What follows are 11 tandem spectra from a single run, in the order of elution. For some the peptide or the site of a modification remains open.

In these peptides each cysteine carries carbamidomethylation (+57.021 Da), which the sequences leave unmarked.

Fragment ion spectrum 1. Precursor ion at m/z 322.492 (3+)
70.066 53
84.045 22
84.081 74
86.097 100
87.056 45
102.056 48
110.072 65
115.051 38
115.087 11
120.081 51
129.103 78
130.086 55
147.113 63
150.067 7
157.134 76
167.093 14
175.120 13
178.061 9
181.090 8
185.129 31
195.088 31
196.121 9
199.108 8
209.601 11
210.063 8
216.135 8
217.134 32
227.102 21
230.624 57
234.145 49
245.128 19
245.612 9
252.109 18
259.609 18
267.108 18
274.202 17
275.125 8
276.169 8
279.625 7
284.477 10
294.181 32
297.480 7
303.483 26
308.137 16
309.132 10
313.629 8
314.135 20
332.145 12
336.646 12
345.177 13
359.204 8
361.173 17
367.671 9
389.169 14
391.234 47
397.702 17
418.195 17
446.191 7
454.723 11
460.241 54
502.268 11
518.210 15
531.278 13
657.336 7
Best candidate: GGGHHEPFK
Assignment confidence: 99%
Close rivals: n/a
Explained intensity: 53%; Bonds covered: 8 of 8; Measured neutral mass: 964.454 Da
What each peak is:
| m/z | ion |
|---|---|
| 70.066 | P immonium |
| 84.045 | E-H2O immonium |
| 84.081 | K-NH3 immonium |
| 87.056 | a(2) |
| 102.056 | E immonium |
| 110.072 | H immonium |
| 115.051 | b(2) |
| 120.081 | F immonium |
| 129.103 | y(1)-H2O |
| 130.086 | y(1)-NH3 |
| 147.113 | y(1) |
| 196.121 | y(3)(2+) |
| 252.109 | GGH internal |
| 276.169 | y(2)-H2O |
| 284.477 | y(7)(3+) |
| 294.181 | y(2) |
| 303.483 | y(8)(3+) |
| 309.132 | b(4) |
| 332.145 | GHH internal |
| 336.646 | b(7)(2+) |
| 389.169 | GGHH internal |
| 391.234 | y(3) |
| 397.702 | y(6)(2+) |
| 418.195 | a(5) |
| 446.191 | b(5) |
| 454.723 | y(8)(2+) |
| 502.268 | y(4)-H2O |
| 657.336 | y(5) |

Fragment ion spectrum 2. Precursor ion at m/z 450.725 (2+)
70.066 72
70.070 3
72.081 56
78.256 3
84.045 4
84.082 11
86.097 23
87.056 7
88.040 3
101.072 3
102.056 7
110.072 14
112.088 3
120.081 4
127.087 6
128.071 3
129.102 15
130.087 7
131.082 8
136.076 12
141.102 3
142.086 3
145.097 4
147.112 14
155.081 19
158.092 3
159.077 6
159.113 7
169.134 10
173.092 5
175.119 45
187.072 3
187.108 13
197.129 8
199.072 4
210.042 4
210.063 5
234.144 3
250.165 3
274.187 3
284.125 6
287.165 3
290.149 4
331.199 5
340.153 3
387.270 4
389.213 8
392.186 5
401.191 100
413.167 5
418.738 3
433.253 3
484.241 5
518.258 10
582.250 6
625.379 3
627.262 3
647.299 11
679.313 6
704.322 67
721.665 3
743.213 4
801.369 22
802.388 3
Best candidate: VPGEEVDR
Assignment confidence: 99%
Close rivals: n/a
Explained intensity: 67%; Bonds covered: 7 of 7; Measured neutral mass: 899.435 Da
What each peak is:
| m/z | ion |
|---|---|
| 70.066 | P immonium |
| 72.081 | V immonium |
| 84.045 | E-H2O immonium |
| 88.040 | D immonium |
| 102.056 | E immonium |
| 112.088 | R-NH3 immonium |
| 127.087 | PG-CO internal |
| 155.081 | PG internal |
| 158.092 | y(1)-NH3 |
| 159.077 | GE-CO internal |
| 169.134 | a(2) |
| 175.119 | y(1) |
| 187.072 | GE internal |
| 197.129 | b(2) |
| 284.125 | PGE internal |
| 290.149 | y(2) |
| 389.213 | y(3) |
| 392.186 | y(7)-H2O(2+) |
| 401.191 | y(7)(2+) |
| 413.167 | PGEE internal |
| 518.258 | y(4) |
| 627.262 | PGEEVD internal |
| 647.299 | y(5) |
| 704.322 | y(6) |
| 801.369 | y(7) |

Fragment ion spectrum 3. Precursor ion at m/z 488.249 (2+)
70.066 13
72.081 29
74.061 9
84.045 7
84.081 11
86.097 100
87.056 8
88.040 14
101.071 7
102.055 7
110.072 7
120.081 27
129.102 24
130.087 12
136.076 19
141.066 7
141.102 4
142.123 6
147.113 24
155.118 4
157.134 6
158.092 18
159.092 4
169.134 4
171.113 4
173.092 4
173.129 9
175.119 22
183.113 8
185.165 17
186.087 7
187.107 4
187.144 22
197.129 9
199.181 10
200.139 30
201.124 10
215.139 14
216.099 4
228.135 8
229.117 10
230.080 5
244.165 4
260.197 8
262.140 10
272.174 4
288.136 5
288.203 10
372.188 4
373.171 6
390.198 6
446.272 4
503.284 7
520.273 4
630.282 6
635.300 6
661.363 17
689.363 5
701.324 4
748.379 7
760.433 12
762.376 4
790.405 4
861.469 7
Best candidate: NATWIQDK
Assignment confidence: 99%
Close rivals: n/a
Explained intensity: 40%; Bonds covered: 6 of 7; Measured neutral mass: 974.483 Da
What each peak is:
| m/z | ion |
|---|---|
| 74.061 | T immonium |
| 84.045 | Q-NH3 immonium |
| 84.081 | K-NH3 immonium |
| 86.097 | L/I immonium |
| 87.056 | a(1) |
| 88.040 | D immonium |
| 101.071 | Q immonium |
| 129.102 | y(1)-H2O |
| 130.087 | y(1)-NH3 |
| 147.113 | y(1) |
| 158.092 | a(2) |
| 159.092 | W immonium |
| 186.087 | b(2) |
| 262.140 | y(2) |
| 372.188 | y(3)-H2O |
| 373.171 | y(3)-NH3 |
| 390.198 | y(3) |
| 503.284 | y(4) |
| 689.363 | y(5) |
| 790.405 | y(6) |
Likely interfering peptide: NLLDTANSK, charge 2, m/z 488.26; its peaks: b(2) 228.135, y(5) 520.273, y(6) 635.300, y(7) 748.379, y(8) 861.469

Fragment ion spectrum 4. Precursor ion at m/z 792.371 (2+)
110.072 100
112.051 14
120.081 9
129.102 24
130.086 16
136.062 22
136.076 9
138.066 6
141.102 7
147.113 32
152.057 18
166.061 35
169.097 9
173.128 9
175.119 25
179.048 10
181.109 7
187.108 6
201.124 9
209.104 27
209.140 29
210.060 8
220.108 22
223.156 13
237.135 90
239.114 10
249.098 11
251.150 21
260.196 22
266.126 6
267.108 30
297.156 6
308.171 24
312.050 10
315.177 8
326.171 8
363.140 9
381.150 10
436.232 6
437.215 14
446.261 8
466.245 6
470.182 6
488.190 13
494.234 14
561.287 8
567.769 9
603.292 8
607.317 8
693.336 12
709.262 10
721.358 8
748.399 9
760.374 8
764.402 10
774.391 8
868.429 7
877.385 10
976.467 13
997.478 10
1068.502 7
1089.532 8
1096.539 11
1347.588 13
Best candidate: HLEEM[Oxidation]DNGGPLDIK
Assignment confidence: 60%
Close rivals: something else (40%)
Measured neutral mass: 1582.727 Da
What each peak is:
| m/z | ion |
|---|---|
| 110.072 | H immonium |
| 129.102 | y(1)-H2O |
| 130.086 | y(1)-NH3 |
| 147.113 | y(1) |
| 223.156 | a(2) |
| 251.150 | b(2) |
| 260.196 | y(2) |
| 326.171 | PLD internal |
| 760.374 | parent-CH4SO(2+) |
Likely interfering peptide: HENLIVSGGDDGELK, charge 2, m/z 791.89; its peaks: b(2) 267.108, b(3) 381.150, y(4) 446.261, b(4) 494.234, y(5) 561.287, b(5) 607.317, y(9) 877.385

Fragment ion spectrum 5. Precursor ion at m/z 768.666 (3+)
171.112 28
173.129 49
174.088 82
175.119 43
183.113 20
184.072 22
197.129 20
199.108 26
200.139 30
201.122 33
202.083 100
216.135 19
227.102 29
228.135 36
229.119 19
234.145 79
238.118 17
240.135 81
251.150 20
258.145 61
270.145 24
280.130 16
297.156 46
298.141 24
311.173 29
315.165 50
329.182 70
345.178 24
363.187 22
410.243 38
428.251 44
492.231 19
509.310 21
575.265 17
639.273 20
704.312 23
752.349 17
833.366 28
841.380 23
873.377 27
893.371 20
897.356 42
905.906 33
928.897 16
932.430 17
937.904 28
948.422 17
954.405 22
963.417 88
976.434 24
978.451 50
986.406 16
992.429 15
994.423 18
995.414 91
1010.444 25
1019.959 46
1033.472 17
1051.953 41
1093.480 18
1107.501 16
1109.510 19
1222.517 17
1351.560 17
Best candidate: NSIDESERFETVEEM[Oxidation]EESK
Assignment confidence: 99%
Close rivals: n/a
Explained intensity: 49%; Bonds covered: 9 of 18; Measured neutral mass: 2302.976 Da
What each peak is:
| m/z | ion |
|---|---|
| 174.088 | a(2) |
| 184.072 | b(2)-H2O |
| 202.083 | b(2) |
| 216.135 | y(2)-H2O |
| 234.145 | y(2) |
| 297.156 | b(3)-H2O |
| 298.141 | b(3)-NH3 |
| 315.165 | b(3) |
| 345.178 | y(3)-H2O |
| 363.187 | y(3) |
| 492.231 | y(4) |
| 575.265 | y(5)-CH4SO |
| 639.273 | y(5) |
| 704.312 | b(12)(2+) |
| 833.366 | b(14)(2+) |
| 841.380 | y(14)-CH4SO(2+) |
| 873.377 | y(14)(2+) |
| 897.356 | y(7) |
| 905.906 | y(15)-CH4SO(2+) |
| 928.897 | y(15)-H2O(2+) |
| 937.904 | y(15)(2+) |
| 963.417 | y(16)-CH4SO(2+) |
| 986.406 | y(16)-H2O(2+) |
| 995.414 | y(16)(2+) |
| 1019.959 | y(17)-CH4SO(2+) |
| 1033.472 | y(9)-CH4SO |
| 1051.953 | y(17)(2+) |

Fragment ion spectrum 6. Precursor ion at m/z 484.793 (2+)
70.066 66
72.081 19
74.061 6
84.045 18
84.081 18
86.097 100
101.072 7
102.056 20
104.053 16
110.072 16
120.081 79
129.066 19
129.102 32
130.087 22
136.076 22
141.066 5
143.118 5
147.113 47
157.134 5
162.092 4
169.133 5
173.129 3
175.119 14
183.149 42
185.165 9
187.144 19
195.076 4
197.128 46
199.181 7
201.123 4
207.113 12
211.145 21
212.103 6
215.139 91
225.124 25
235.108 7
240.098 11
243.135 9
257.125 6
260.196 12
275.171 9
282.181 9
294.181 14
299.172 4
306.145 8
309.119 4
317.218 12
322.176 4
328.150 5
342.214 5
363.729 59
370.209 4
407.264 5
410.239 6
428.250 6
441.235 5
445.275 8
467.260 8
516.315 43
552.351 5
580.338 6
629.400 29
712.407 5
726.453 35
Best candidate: ELPLAQGIK
Assignment confidence: 99%
Close rivals: n/a
Explained intensity: 65%; Bonds covered: 7 of 8; Measured neutral mass: 967.571 Da
What each peak is:
| m/z | ion |
|---|---|
| 70.066 | P immonium |
| 84.045 | E-H2O immonium |
| 84.081 | K-NH3 immonium |
| 86.097 | L/I immonium |
| 101.072 | Q immonium |
| 102.056 | a(1) |
| 129.102 | y(1)-H2O |
| 130.087 | y(1)-NH3 |
| 147.113 | y(1) |
| 183.149 | LP-CO internal |
| 211.145 | LP internal |
| 215.139 | a(2) |
| 225.124 | b(2)-H2O |
| 243.135 | b(2) |
| 257.125 | AQG internal |
| 260.196 | y(2) |
| 282.181 | PLA internal |
| 299.172 | QGI internal |
| 317.218 | y(3) |
| 322.176 | b(3)-H2O |
| 363.729 | y(7)(2+) |
| 370.209 | LAQG internal |
| 410.239 | PLAQ internal |
| 428.250 | y(4)-NH3 |
| 445.275 | y(4) |
| 467.260 | PLAQG internal |
| 516.315 | y(5) |
| 629.400 | y(6) |
| 726.453 | y(7) |

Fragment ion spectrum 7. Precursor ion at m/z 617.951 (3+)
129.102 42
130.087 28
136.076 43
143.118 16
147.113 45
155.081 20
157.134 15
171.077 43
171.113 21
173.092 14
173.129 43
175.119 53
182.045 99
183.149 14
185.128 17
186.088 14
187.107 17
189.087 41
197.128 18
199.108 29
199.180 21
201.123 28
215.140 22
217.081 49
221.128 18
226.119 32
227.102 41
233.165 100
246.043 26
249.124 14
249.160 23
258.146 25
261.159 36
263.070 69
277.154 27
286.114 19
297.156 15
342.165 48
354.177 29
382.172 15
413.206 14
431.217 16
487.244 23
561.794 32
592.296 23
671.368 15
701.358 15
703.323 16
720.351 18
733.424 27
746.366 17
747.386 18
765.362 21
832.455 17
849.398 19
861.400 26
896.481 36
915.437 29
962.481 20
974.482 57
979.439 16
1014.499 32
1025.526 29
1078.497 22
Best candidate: DM[Oxidation]LGGNGIVDEYHIM[Oxidation]R
Assignment confidence: 90%
Close rivals: n/a
Explained intensity: 14%; Bonds covered: 4 of 15; Measured neutral mass: 1850.831 Da
What each peak is:
| m/z | ion |
|---|---|
| 136.076 | Y immonium |
| 175.119 | y(1) |
| 263.070 | b(2) |
| 915.437 | y(7)-CH4SO |
| 979.439 | y(7) |
| 1014.499 | y(8)-CH4SO |
| 1078.497 | y(8) |

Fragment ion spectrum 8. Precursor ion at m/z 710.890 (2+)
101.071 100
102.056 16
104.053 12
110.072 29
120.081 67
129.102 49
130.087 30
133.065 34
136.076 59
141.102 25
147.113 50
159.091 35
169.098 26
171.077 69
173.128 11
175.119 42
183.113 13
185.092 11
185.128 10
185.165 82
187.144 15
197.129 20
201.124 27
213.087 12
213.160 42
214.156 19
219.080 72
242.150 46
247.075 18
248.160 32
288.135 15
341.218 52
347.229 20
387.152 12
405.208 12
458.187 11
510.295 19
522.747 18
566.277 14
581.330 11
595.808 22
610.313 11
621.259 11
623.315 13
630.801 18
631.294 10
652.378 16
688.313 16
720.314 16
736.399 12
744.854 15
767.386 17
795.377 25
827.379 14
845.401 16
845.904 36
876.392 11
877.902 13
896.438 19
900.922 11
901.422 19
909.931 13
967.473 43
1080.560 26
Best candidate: VLQLAEDAAYVTK
Assignment confidence: 99%
Close rivals: n/a
Explained intensity: 42%; Bonds covered: 10 of 12; Measured neutral mass: 1419.765 Da
What each peak is:
| m/z | ion |
|---|---|
| 101.071 | Q immonium |
| 102.056 | E immonium |
| 129.102 | y(1)-H2O |
| 130.087 | y(1)-NH3 |
| 136.076 | Y immonium |
| 147.113 | y(1) |
| 185.165 | a(2) |
| 213.160 | b(2) |
| 248.160 | y(2) |
| 341.218 | b(3) |
| 347.229 | y(3) |
| 387.152 | AEDA internal |
| 510.295 | y(4) |
| 581.330 | y(5) |
| 595.808 | y(11)-H2O(2+) |
| 767.386 | y(7) |
| 896.438 | y(8) |
| 967.473 | y(9) |
| 1080.560 | y(10) |

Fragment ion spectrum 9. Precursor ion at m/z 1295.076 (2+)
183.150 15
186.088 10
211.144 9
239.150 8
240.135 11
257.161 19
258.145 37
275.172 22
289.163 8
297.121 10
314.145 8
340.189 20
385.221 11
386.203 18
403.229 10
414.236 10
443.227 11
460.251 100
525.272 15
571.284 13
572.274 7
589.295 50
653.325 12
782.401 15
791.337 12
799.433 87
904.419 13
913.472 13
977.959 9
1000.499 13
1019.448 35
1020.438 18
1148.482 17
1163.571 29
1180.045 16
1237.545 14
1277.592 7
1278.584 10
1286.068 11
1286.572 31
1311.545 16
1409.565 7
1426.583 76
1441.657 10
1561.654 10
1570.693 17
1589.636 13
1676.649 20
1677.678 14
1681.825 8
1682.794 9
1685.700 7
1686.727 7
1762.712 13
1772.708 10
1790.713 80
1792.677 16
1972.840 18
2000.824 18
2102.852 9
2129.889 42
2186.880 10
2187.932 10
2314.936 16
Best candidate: DDFQERIDEYDYSNPLEGQQK
Assignment confidence: 99%
Close rivals: n/a
Explained intensity: 85%; Bonds covered: 16 of 20; Measured neutral mass: 2588.137 Da
What each peak is:
| m/z | ion |
|---|---|
| 183.150 | PL-CO internal |
| 186.088 | GQ internal |
| 211.144 | PL internal |
| 257.161 | y(2)-H2O |
| 258.145 | y(2)-NH3 |
| 275.172 | y(2) |
| 314.145 | GQQ internal |
| 385.221 | y(3)-H2O |
| 386.203 | y(3)-NH3 |
| 403.229 | y(3) |
| 443.227 | y(4)-NH3 |
| 460.251 | y(4) |
| 571.284 | y(5)-H2O |
| 572.274 | y(5)-NH3 |
| 589.295 | y(5) |
| 653.325 | PLEGQQ internal |
| 782.401 | y(7)-NH3 |
| 791.337 | b(6) |
| 799.433 | y(7) |
| 904.419 | b(7) |
| 913.472 | y(8) |
| 977.959 | y(16)(2+) |
| 1000.499 | y(9) |
| 1019.448 | b(8) |
| 1148.482 | b(9) |
| 1163.571 | y(10) |
| 1180.045 | y(19)(2+) |
| 1237.545 | y(20)(2+) |
| 1278.584 | y(11) |
| 1286.068 | parent-H2O(2+) |
| 1286.572 | parent-NH3(2+) |
| 1311.545 | b(10) |
| 1409.565 | b(11)-NH3 |
| 1426.583 | b(11) |
| 1441.657 | y(12) |
| 1570.693 | y(13) |
| 1589.636 | b(12) |
| 1676.649 | b(13) |
| 1685.700 | y(14) |
| 1762.712 | a(14) |
| 1772.708 | b(14)-H2O |
| 1790.713 | b(14) |
| 1972.840 | a(16) |
| 2000.824 | b(16) |
| 2129.889 | b(17) |
| 2186.880 | b(18) |
| 2314.936 | b(19) |

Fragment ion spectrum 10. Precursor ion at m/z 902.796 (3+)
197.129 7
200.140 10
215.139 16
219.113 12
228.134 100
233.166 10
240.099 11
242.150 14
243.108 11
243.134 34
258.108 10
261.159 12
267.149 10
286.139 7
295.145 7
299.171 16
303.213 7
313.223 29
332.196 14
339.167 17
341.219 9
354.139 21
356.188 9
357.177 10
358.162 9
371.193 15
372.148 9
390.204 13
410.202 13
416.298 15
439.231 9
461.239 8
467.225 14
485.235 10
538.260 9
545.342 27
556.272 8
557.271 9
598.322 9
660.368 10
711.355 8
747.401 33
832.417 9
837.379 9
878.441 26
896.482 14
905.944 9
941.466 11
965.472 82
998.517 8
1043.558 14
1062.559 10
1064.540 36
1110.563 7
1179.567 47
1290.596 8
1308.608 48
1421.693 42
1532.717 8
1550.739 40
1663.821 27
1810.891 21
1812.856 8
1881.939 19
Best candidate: VGAIEQNLAFLELEDVSMSDELRK
Assignment confidence: 99%
Close rivals: n/a
Explained intensity: 82%; Bonds covered: 18 of 23; Measured neutral mass: 2705.366 Da
What each peak is:
| m/z | ion |
|---|---|
| 200.140 | a(3) |
| 215.139 | IE-CO internal |
| 219.113 | AF internal |
| 228.134 | b(3) |
| 233.166 | FL-CO internal |
| 240.099 | EQ-H2O internal |
| 242.150 | GAI internal |
| 243.108 | QN internal |
| 243.134 | IE internal |
| 258.108 | EQ internal |
| 261.159 | FL internal |
| 299.171 | NLA internal |
| 303.213 | y(2) |
| 313.223 | a(4) |
| 332.196 | LAF internal |
| 341.219 | b(4) |
| 358.162 | LED internal |
| 371.193 | IEQ internal |
| 390.204 | FLE internal |
| 416.298 | y(3) |
| 461.239 | AFLE internal |
| 485.235 | IEQN internal |
| 545.342 | y(4) |
| 598.322 | b(6) |
| 660.368 | y(5) |
| 711.355 | y(12)(2+) |
| 747.401 | y(6) |
| 832.417 | y(14)(2+) |
| 878.441 | y(7) |
| 896.482 | b(9) |
| 905.944 | y(15)(2+) |
| 941.466 | y(16)(2+) |
| 965.472 | y(8) |
| 1043.558 | b(10) |
| 1064.540 | y(9) |
| 1179.567 | y(10) |
| 1290.596 | y(11)-H2O |
| 1308.608 | y(11) |
| 1421.693 | y(12) |
| 1532.717 | y(13)-H2O |
| 1550.739 | y(13) |
| 1663.821 | y(14) |
| 1810.891 | y(15) |
| 1881.939 | y(16) |

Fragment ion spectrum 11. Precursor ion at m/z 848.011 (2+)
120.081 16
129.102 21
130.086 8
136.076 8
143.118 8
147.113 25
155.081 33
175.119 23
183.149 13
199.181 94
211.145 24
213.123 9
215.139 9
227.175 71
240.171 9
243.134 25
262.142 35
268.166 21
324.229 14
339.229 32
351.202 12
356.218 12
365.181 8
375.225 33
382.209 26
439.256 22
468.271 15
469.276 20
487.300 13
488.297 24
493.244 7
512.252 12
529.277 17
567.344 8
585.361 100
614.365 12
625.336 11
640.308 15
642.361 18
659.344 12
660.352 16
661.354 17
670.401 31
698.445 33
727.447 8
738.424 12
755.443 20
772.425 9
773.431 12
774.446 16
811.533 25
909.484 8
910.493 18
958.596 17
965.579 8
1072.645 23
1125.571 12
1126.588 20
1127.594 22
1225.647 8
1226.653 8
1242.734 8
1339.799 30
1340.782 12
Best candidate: ILEPGLNFLLPIIDK
Assignment confidence: 99%
Close rivals: n/a
Explained intensity: 63%; Bonds covered: 10 of 14; Measured neutral mass: 1694.007 Da
What each peak is:
| m/z | ion |
|---|---|
| 120.081 | F immonium |
| 129.102 | y(1)-H2O |
| 130.086 | y(1)-NH3 |
| 147.113 | y(1) |
| 155.081 | PG internal |
| 183.149 | LP-CO internal |
| 199.181 | a(2) |
| 211.145 | LP internal |
| 215.139 | LE-CO internal |
| 227.175 | b(2) |
| 243.134 | LE internal |
| 262.142 | y(2) |
| 268.166 | PGL internal |
| 324.229 | LLP internal |
| 356.218 | b(3) |
| 375.225 | y(3) |
| 382.209 | PGLN internal |
| 439.256 | PIID internal |
| 529.277 | PGLNF internal |
| 567.344 | y(5)-H2O |
| 585.361 | y(5) |
| 642.361 | PGLNFL internal |
| 670.401 | y(12)(2+) |
| 698.445 | y(6) |
| 811.533 | y(7) |
| 958.596 | y(8) |
| 1072.645 | y(9) |
| 1339.799 | y(12) |

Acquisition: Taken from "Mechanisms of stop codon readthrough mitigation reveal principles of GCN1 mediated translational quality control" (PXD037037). Organisms in this study: Caenorhabditis elegans and Homo sapiens. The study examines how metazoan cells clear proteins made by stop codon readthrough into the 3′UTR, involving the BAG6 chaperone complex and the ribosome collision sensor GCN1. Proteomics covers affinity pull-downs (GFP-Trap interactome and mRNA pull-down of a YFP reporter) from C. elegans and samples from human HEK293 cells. Digest: trypsin. Fragment spectra were generated by HCD and measured on Q Exactive HF.